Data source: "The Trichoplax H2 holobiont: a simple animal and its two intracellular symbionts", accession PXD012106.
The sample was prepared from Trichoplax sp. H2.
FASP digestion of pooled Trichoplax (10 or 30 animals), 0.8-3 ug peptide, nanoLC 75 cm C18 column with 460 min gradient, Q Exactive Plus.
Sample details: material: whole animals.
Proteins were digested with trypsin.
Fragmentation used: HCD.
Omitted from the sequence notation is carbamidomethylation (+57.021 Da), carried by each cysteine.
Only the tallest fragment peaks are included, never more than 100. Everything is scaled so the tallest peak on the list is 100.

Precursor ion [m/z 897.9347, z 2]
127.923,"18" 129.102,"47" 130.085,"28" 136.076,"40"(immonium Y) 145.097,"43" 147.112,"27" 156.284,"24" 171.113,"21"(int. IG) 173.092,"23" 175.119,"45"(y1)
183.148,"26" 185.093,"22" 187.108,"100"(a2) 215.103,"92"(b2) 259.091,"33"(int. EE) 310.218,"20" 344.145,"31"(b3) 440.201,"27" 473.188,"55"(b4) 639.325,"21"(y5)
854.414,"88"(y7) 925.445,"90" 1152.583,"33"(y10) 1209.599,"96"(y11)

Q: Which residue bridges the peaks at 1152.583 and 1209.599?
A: The distance between the peaks is 57.016, which fits the residue mass of glycine (G), 57.021.

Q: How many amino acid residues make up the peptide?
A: It contains 16 residues.

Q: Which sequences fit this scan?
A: DVEEIGNLASQMLGYR (confidence 0.99)

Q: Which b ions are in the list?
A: b2, b3 and b4.

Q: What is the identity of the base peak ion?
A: The peak at m/z 187.108 is assigned to a2, which represents the first 2 residues (DV), charge 1+, minus CO.